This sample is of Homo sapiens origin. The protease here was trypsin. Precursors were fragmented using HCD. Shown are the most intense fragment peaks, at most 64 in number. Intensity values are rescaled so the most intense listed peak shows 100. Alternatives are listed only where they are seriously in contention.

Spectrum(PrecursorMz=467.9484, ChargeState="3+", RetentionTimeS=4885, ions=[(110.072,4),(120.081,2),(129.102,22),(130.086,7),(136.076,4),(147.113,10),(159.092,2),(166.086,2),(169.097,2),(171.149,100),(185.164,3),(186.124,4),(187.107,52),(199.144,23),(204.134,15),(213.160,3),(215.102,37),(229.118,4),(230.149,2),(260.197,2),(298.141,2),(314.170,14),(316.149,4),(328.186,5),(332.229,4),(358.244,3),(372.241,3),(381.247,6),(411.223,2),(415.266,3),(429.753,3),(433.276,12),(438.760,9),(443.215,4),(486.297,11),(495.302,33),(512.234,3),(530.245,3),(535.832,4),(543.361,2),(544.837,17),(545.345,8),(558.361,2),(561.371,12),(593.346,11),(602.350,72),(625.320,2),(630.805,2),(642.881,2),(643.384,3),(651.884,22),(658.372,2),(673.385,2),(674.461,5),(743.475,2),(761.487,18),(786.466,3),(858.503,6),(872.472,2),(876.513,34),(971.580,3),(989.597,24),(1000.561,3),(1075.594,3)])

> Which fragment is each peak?
- 129.10: y1-H2O
- 130.09: y1-NH3
- 147.11: y1
- 171.15: a2
- 185.16: int VL-CO
- 186.12: y2-H2O
- 187.11: y2-NH3
- 199.14: b2
- 204.13: y2
- 213.16: int VL
- 215.10: int VD
- 229.12: int LD
- 230.15: int KT
- 298.14: int LDS-H2O
- 314.17: b3
- 316.15: int LDS
- 328.19: int DVL
- 332.23: y3
- 358.24: int KTK
- 372.24: y7-H2O^2
- 381.25: y7^2
- 415.27: y4-H2O
- 429.75: y8-H2O^2
- 433.28: y4
- 438.76: y8^2
- 443.22: int DVLD
- 486.30: y9-H2O^2
- 495.30: y9^2
- 535.83: y10-H2O^2
- 543.36: y5-H2O
- 544.84: y10^2
- 561.37: y5
- 593.35: y11-H2O^2
- 602.35: y11^2
- 642.88: y12-H2O^2
- 643.38: y12-H2O^2 M+1
- 651.88: y12^2
- 674.46: y6
- 743.48: y7-H2O
- 761.49: y7
- 858.50: y8-H2O
- 876.51: y8
- 971.58: y9-H2O
- 989.60: y9

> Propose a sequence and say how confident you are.
1. VVDVLDSIKTKGK: firm, 99%

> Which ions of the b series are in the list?
b2 and b3.